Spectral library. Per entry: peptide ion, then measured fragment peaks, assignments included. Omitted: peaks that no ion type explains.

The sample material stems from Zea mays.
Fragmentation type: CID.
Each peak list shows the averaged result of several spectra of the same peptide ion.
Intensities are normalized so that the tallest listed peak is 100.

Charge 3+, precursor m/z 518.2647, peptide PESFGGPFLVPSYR
314.128 (4) <b3>
321.148 (3) <y2-NH3>
338.180 (4) <y2>
349.145 (2) <internal SFGG>
407.195 (2) <y3-H2O>
408.181 (3) <y3-NH3>
425.209 (10) <y3>
443.184 (4) <b4-H2O>
500.205 (2) <b5-H2O>
504.247 (2) <y4-H2O>
505.233 (8) <y4-NH3>
522.259 (100) <y4>
547.250 (6) <a6>
557.227 (10) <b6-H2O>
575.239 (29) <b6>
621.328 (28) <y5>
672.289 (5) <b7>
717.387 (2) <y6-NH3>
734.411 (18) <y6>
791.361 (12) <a8>
801.344 (6) <b8-H2O>
819.355 (29) <b8>
881.477 (4) <y7>
882.472 (4) <y7 iso1>
904.440 (7) <a9>
914.428 (2) <b9-H2O>
932.440 (8) <b9>
Probability: 99%

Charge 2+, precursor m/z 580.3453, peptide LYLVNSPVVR
213.156 (14) <internal LV>
249.154 (30) <a2>
277.148 (28) <b2>
279.171 (2) <y5²⁺>
390.232 (19) <b3>
453.269 (5) <y4-NH3>
461.302 (2) <a4>
470.301 (17) <y4>
471.298 (5) <y4 iso1>
489.293 (3) <b4>
557.331 (24) <y5>
558.327 (7) <y5 iso1>
654.346 (11) <y6-NH3>
671.375 (100) <y6>
753.411 (7) <y7-NH3>
770.440 (99) <y7>
883.521 (82) <y8>
1046.589 (11) <y9>
Probability: 99%

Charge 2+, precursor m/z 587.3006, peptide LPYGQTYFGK
233.125 (4) <internal PY-CO>
261.123 (4) <internal PY>
351.198 (7) <y3>
446.195 (10) <internal PYGQ>
473.711 (3) <y8-NH3²⁺>
514.256 (9) <y4>
530.749 (100) <y9²⁺>
615.306 (15) <y5>
660.326 (4) <b6>
710.302 (8) <internal PYGQTY>
743.359 (10) <y6>
800.382 (75) <y7>
823.384 (4) <b7>
963.440 (55) <y8>
970.448 (3) <b8>
1060.503 (26) <y9>
Probability: 99%

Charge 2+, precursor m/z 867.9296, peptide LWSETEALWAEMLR
272.169 (33) <a2>
300.164 (70) <b2>
369.180 (11) <b3-H2O>
387.196 (15) <b3>
498.228 (22) <b4-H2O>
516.239 (24) <b4>
548.275 (32) <y4>
619.311 (86) <y5>
728.305 (20) <b6-H2O>
746.326 (24) <b6>
799.352 (12) <b7-H2O>
802.864 (20) <y13-NH3²⁺>
805.392 (100) <y6>
811.375 (16) <y13²⁺>
811.880 (28) <y13²⁺ iso1>
858.910 (20) <parent-H2O²⁺>
859.414 (26) <parent-NH3²⁺>
912.425 (24) <b8-H2O>
918.471 (66) <y7>
930.450 (29) <b8>
989.511 (56) <y8>
1118.557 (48) <y9>
1219.598 (33) <y10>
1348.635 (16) <y11>
1435.673 (26) <y12>
Probability: 99%